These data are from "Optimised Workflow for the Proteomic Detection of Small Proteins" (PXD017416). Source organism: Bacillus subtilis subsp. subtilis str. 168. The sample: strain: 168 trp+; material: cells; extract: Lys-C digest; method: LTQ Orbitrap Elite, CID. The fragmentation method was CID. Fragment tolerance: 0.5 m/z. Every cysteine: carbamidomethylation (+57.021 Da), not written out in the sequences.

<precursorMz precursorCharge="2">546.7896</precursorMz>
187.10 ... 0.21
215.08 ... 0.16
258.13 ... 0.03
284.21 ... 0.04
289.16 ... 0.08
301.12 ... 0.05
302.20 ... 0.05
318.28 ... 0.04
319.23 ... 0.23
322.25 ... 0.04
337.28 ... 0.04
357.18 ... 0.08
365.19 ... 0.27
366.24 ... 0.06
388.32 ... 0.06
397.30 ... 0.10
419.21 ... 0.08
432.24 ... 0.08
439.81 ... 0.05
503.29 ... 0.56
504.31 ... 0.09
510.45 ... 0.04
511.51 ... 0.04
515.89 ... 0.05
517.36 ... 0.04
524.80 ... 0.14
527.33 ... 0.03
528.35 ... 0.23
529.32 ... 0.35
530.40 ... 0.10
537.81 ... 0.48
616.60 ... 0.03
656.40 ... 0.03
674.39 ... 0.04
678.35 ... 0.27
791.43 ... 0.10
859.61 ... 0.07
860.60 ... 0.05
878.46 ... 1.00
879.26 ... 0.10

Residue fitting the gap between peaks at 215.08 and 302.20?
With a residue mass of 87.03, serine (S) matches the gap of 87.12.

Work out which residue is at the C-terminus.
Residue: lysine (K).

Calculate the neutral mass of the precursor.
1091.565 Da, calculated as (m/z − 1.00728) × 2.

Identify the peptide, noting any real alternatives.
{"TISIMQTNGK": 0.99}

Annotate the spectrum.
- y3, 318.28
- y4, 419.21
- y6, 678.35
- y7, 791.43
- y8, 878.46
- y8++, 439.81
- b2, 215.08
- b3, 302.20
- b6, 674.39
- y3-NH3, 301.12
- b3-H2O, 284.21
- b4-H2O, 397.30
- b5-H2O, 528.35
- b6-H2O, 656.40
- a2 or y2-NH3, 187.10
- y5-H2O or b5-NH3, 529.32
- parent-H2O++, 537.81
- y8 isotope, 879.26

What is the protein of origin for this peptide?
Iron(3+)-hydroxamate-binding protein FhuD (fhuD, P37580), residues 191 to 200.

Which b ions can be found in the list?
b2, b3 and b6.

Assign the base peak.
mz=878.46; ion=y8; description=the last 8 residues (SIMQTNGK), charge 1+